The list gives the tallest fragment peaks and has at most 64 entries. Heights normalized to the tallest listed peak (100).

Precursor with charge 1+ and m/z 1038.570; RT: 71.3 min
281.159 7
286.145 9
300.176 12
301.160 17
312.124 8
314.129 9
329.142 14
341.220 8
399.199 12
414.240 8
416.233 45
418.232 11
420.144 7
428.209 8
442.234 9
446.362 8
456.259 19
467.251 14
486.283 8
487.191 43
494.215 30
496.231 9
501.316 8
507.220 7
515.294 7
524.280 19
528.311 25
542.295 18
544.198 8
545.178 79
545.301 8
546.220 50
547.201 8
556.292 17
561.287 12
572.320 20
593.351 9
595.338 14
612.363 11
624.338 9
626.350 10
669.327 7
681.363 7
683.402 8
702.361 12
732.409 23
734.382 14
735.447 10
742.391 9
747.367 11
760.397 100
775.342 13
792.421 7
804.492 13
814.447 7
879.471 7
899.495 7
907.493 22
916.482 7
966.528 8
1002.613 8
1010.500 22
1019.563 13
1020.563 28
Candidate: (pyro)-QILEGVHFL, 0.99
Elemental formula: C50H75N11O13
Monoisotopic mass: 1037.5546 Da
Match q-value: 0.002
Protein match: Serine/threonine-protein kinase 17A (STK17A, Q9UEE5)
Position in protein: 169-177
Species: Homo sapiens
Marked peaks: 416.23 [y3+] | 515.29 [y4+] | 572.32 [y5+] | 814.45 [y7+] | 467.25 [b4+] | 524.28 [b5+] | 760.40 [b7+] | 907.49 [b8+] | 742.39 [b7-H2O+] | 732.41 [a7+] | 879.47 [a8+] | 1020.56 [parent-H2O+] | 286.15 [internal EGV]

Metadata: This sample is of Homo sapiens origin. Sample details: material: pancreatic islets; clinical group: non-diabetic donor; treatment: none (untreated); extract: HLA class I-bound peptides (W6/32 immunoprecipitation). The peptides under study were measured in the absence of a protease digestion step. The instrument in this experiment was timsTOF SCP.